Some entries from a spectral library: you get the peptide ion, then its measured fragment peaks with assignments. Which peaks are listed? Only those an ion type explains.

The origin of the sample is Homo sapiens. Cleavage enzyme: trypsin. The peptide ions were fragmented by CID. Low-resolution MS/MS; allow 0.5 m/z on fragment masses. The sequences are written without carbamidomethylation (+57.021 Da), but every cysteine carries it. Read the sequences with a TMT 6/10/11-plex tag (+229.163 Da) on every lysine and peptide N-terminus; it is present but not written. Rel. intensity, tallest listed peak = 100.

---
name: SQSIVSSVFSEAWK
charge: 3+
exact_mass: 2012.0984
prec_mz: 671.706
mz_array: [376.24,377.18,500.30,509.56,562.34,563.32,583.09,626.47,633.33,645.23,691.10,726.78,744.36,745.45,762.44,819.84,849.36,900.47,1017.50]
intensity_array: [37.77,10.13,17.72,11.30,54.10,17.18,28.56,9.35,14.55,3.39,9.42,100.00,8.27,2.89,3.60,53.71,3.57,2.49,6.32]
label: ["y1","y1 isotope","b8-H2O++","b8++","y2","y2 isotope","b9++ or y8-H2O++","b10++ or y9-H2O++","y3","b4","b11++","b12++","b5","b5 isotope","y4","b13++","y5","b7-H2O","b8"]
ID confidence: high

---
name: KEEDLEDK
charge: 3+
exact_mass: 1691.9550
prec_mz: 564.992
mz_array: [376.22,377.20,423.37,480.27,480.92,491.32,537.36,559.10,602.02,620.29,659.46,733.38,734.41,848.40,960.53,977.46]
intensity_array: [22.63,3.01,9.69,7.92,100.00,9.60,6.03,10.75,15.18,6.64,42.20,35.75,8.38,4.74,2.44,2.58]
label: ["y1","y1 isotope","b3++","y6-H2O++","b4++","y2","b5++","parent-H2O+++","b6++","y3","b7++","y4","y4 isotope","y5","b4","y6"]
ID confidence: high

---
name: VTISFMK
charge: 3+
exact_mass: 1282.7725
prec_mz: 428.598
mz_array: [254.34,327.92,371.45,376.35,377.31,380.42,389.53,422.88,454.97,507.29,508.37,543.36,544.32,612.40,613.32,630.41,631.50,654.30,777.39,778.49]
intensity_array: [20.69,36.21,11.24,100.00,15.12,54.39,11.72,14.25,33.01,43.31,7.40,10.91,2.90,15.32,4.29,21.45,6.87,4.32,34.55,14.83]
label: ["y2++","y3++","y4++","y1","y1 isotope","b5-H2O++","b5++","parent-H2O+++","b6++","y2","y2 isotope","b3","b3 isotope","b4-H2O","b4-H2O isotope","b4","b4 isotope","y3","b5","b5 isotope"]
ID confidence: fairly high

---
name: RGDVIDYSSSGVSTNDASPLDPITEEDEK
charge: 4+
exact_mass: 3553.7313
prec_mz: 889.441
mz_array: [376.31,487.26,490.37,505.29,506.28,595.28,620.26,621.32,652.99,733.25,749.26,750.30,758.19,878.42,977.88,979.47,980.33,1021.46,1126.48,1183.82,1189.53,1190.49,1288.94]
intensity_array: [13.21,3.39,7.30,15.41,4.38,9.08,27.64,8.56,4.33,16.87,21.81,7.35,20.15,6.59,28.47,16.54,9.70,100.00,24.63,55.37,4.99,3.93,28.05]
label: ["y1","y2-H2O","y6++","y2","y2 isotope","y8++","y3","y3 isotope","y9++","b12++","y4","y4 isotope","y11++","y5","b17++","y6","y6 isotope","b18++","b20++","b21++","y8","y8 isotope","b23++"]
ID confidence: high